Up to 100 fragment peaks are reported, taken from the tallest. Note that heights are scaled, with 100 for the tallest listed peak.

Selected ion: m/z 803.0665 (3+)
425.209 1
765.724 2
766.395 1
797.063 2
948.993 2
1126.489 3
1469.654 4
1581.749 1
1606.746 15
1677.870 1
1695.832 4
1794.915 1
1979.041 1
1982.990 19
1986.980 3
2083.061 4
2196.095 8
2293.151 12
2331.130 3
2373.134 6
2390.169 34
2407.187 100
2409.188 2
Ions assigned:
* 1126.489 = y9
* 1469.654 = y13
* 1695.832 = y15 +IL
* 1794.915 = y16 +V
* 1982.990 = y18 +ST
* 2196.095 = y20 +NV
* 2293.151 = y21 +P
* 425.209 = b4
* 1986.980 = b19
* 2083.061 = b20-H2O
* 797.063 = p-H2O+++
* 2407.187 = p
Peptide call: NPNVSTVILGASKPEQVHDNC[Carbamidomethyl]K
Probability: 90%
Formula: C101H167N31O35S
Monoisotopic mass: 2406.1962 Da
Precursor mass error: -7.7 ppm
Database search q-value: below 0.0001
Order not shown by the fragments: N3-V4, S5-T6, G10-K13, P14-D19, N20-K22

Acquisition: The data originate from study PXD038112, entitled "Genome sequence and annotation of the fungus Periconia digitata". Origin (species): Periconia digitata. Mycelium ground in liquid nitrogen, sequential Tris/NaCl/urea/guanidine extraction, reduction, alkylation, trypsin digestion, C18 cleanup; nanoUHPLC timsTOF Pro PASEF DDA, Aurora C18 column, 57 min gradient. Sample details: strain: Y3 (CNCM I-4278); material: mycelium. Protease used: trypsin. Data acquired on timsTOF Pro.